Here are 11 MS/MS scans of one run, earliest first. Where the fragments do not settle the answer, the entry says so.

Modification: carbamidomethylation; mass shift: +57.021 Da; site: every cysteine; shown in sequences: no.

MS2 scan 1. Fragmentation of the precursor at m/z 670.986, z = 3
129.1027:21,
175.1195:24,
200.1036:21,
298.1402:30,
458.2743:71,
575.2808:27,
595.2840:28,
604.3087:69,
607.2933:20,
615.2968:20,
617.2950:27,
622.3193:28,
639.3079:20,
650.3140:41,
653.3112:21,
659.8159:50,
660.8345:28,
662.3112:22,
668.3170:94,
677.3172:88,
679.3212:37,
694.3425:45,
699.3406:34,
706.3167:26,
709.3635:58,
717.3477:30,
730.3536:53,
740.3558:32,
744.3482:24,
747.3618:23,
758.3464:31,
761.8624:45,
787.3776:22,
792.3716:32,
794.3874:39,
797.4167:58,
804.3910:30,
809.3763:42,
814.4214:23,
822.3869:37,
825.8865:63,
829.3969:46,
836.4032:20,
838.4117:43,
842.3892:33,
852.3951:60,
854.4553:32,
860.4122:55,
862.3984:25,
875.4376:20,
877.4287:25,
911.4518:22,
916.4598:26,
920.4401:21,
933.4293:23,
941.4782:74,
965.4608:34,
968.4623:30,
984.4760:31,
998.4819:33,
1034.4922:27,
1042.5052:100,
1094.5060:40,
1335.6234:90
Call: no confident match

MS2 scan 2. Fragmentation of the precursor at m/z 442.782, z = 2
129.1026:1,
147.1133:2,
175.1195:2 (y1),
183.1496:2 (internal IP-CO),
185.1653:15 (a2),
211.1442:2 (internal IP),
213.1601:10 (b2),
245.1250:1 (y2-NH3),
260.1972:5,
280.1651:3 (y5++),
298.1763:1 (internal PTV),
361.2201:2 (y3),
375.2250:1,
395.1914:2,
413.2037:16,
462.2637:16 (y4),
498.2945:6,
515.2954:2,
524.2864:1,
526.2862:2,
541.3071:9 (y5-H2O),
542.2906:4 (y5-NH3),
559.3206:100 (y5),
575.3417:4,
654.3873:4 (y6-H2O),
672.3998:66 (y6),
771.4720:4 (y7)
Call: LVIPTVSR 95%
PTMs: none | Formula: C40H73N11O11 | Intensity explained: 85% | Order not fixed by the main ion series: V6-S7

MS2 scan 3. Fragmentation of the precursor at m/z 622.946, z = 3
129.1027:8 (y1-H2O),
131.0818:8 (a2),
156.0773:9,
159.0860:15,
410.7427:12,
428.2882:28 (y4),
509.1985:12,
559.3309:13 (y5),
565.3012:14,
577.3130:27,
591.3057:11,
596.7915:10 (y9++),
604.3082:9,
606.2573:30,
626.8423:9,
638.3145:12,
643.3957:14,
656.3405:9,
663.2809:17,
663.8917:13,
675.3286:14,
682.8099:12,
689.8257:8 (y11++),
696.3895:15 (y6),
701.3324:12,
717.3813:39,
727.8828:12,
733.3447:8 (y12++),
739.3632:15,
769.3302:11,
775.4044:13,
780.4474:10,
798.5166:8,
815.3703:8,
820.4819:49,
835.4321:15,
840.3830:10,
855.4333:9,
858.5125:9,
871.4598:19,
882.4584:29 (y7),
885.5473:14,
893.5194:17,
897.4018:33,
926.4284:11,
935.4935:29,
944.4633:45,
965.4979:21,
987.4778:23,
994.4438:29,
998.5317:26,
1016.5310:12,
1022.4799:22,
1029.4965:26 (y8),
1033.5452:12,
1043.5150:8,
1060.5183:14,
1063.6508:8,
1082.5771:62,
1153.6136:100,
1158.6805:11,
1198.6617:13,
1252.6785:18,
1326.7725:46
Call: SAENSGEYM[Oxidation]WHMPLAK 90%
PTMs: oxidation on M9 | Formula: C81H119N21O26S2 | Intensity explained: 13% | Order not fixed by the main ion series: S1-N4, G6-E7, P13-K16

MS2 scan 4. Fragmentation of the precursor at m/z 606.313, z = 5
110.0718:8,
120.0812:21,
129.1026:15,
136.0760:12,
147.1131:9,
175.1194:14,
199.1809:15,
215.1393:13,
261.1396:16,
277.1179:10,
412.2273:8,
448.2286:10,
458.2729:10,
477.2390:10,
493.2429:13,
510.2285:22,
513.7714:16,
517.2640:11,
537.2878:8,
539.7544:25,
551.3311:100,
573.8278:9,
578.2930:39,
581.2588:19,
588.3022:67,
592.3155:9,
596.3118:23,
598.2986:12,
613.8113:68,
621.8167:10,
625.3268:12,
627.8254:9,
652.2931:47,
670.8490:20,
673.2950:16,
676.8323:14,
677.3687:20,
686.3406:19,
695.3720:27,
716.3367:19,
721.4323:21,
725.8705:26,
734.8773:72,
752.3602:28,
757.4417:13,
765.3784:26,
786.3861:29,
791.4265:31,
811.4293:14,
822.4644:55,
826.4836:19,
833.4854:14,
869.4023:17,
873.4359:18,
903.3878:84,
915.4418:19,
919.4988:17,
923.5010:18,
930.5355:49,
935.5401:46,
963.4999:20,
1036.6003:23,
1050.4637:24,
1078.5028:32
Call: no confident match

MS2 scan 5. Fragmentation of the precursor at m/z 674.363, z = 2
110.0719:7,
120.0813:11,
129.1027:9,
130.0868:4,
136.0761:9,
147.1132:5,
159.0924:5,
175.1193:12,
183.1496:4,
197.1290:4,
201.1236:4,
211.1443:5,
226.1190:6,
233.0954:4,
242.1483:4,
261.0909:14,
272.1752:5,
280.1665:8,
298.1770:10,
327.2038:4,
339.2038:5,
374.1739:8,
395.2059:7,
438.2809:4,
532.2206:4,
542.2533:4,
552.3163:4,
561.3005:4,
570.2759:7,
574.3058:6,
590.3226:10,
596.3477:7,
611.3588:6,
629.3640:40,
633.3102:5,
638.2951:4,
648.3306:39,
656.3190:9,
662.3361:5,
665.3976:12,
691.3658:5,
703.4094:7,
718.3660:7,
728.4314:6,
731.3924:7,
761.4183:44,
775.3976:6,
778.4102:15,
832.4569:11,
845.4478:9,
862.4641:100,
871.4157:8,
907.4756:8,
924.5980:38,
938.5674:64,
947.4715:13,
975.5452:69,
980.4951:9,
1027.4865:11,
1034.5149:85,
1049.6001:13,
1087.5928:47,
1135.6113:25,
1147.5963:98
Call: unidentified

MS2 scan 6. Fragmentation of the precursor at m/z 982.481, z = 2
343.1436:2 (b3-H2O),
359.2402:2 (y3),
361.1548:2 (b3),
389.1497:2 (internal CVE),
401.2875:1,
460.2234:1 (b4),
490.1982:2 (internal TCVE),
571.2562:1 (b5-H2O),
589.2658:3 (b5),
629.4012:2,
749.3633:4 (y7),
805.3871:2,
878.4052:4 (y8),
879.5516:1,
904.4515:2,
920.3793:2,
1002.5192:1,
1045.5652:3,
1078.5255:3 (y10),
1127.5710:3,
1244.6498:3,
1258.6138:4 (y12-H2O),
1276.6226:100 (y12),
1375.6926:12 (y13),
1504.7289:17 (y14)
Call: VTCVEVPTTVESMGDALR 90%
PTMs: only the fixed ones | Formula: C81H138N22O30S2 | Intensity explained: 89% | Order not fixed by the main ion series: V1-C3, P7-T8, T9-V10, S12-D15, A16-R18

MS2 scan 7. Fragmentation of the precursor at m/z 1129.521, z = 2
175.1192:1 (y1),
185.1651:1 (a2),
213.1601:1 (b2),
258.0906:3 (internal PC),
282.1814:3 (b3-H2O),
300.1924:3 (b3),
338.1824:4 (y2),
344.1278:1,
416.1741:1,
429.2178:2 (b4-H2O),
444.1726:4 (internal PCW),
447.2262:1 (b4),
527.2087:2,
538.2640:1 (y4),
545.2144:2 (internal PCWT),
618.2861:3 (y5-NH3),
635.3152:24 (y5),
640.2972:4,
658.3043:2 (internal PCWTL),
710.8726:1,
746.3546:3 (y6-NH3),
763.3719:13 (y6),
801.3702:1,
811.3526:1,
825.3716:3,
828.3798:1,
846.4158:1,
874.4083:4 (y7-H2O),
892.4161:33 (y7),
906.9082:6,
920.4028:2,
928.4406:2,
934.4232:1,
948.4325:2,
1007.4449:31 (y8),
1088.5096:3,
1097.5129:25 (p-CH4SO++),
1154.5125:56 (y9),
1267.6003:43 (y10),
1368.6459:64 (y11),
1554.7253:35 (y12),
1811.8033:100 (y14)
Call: LVSM[Oxidation]PCWTLFDEQPAEYR 99%
PTMs: oxidation on M4 | Formula: C101H148N24O31S2 | Intensity explained: 93% | Order not fixed by the main ion series: L1-V2, P5-C6, A15-E16

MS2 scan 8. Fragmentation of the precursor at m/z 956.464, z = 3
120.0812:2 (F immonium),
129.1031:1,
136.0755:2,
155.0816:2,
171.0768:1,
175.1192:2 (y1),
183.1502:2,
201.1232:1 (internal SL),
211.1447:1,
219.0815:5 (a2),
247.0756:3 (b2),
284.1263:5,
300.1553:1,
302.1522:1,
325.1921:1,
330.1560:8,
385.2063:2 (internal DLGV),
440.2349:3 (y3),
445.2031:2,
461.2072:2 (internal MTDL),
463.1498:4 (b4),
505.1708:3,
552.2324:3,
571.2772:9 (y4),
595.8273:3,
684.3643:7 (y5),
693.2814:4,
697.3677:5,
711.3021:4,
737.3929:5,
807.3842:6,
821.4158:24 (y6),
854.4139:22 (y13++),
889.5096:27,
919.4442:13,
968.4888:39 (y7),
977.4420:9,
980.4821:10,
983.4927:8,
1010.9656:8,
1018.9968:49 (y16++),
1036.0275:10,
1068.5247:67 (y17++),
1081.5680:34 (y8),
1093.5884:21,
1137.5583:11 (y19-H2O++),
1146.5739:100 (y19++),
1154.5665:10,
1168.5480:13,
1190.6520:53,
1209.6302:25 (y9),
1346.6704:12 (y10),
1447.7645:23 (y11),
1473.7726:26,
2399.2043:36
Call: DMTDLGVVSLEMETHQIFHLMHQR 99%
PTMs: none | Formula: C123H195N35O38S3 | Intensity explained: 59% | Order not fixed by the main ion series: D1-M2, T3-D4, G6-V7, S9-E11, M12-E13, H22-Q23

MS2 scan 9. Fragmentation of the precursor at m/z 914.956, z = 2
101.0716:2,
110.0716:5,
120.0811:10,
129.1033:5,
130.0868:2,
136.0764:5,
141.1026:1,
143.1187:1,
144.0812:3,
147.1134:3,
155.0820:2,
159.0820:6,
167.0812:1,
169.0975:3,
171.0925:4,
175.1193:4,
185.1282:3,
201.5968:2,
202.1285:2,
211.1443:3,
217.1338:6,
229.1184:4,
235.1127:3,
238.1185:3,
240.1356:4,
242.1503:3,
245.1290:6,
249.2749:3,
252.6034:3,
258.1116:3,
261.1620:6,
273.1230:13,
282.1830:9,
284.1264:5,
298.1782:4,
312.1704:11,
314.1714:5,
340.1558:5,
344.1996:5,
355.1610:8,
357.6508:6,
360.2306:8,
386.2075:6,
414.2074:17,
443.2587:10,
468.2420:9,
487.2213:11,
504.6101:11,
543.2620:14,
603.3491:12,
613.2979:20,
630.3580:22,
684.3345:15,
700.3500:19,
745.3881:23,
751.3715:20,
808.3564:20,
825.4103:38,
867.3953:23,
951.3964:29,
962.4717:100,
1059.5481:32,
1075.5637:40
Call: not identified

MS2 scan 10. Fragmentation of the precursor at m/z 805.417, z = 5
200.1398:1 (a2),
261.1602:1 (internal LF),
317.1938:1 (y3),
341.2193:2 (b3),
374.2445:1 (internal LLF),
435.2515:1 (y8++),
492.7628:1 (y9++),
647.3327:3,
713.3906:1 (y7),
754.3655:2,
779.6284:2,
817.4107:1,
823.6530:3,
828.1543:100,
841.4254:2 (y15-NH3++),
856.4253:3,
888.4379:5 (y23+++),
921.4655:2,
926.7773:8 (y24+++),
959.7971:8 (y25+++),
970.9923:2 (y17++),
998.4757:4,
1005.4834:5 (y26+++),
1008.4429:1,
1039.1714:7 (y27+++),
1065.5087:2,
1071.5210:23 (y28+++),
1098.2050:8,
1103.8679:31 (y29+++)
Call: NLLFLLPPTHVDMETFVDEIGRFPQEDRPLADAAR 90%
PTMs: none | Formula: C181H280N48O54S | Intensity explained: 44% | Order not fixed by the main ion series: N1-L3, F4-L6, M13-D18, E19-E26, P29-D32, A33-R35

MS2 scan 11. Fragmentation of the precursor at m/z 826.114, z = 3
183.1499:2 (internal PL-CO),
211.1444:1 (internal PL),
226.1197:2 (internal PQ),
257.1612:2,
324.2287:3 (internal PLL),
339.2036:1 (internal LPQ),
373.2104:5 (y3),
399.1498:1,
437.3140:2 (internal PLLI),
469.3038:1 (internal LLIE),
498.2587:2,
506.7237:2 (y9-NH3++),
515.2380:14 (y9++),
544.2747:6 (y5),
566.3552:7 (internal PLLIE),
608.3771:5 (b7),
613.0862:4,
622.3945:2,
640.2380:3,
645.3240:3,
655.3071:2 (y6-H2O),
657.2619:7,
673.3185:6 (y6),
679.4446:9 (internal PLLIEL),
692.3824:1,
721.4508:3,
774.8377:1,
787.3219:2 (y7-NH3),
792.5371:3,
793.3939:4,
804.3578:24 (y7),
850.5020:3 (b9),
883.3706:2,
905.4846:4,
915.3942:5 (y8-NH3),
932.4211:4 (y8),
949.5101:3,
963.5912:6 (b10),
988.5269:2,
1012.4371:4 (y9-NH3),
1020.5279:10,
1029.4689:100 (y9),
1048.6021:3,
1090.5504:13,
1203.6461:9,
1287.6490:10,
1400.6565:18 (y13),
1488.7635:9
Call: AGGVPLLIELINSGLPQMEGNPEK 90%
PTMs: none | Formula: C109H182N28O35S | Intensity explained: 70% | Order not fixed by the main ion series: A1-L7, I8-E9, N12-L15, G20-N21, P22-K24

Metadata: The study's record names Homo sapiens and Toxoplasma gondii RH. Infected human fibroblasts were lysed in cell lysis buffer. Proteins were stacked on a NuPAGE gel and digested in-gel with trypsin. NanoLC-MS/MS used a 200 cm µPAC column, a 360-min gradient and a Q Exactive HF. Conditions of this sample: strain: RH AP2XII-1 mAID / AP2XI-2 mAID; material: infected human foreskin fibroblast cells; genotype: AP2XII-1 and AP2XI-2 conditional double knockdown (auxin-inducible degron); treatment: indole-3-acetic acid (AP2 depletion); time: 48 h; medium: DMEM with 10% fetal bovine serum. The protein sample was treated with trypsin for digestion. The instrument was Q Exactive HF.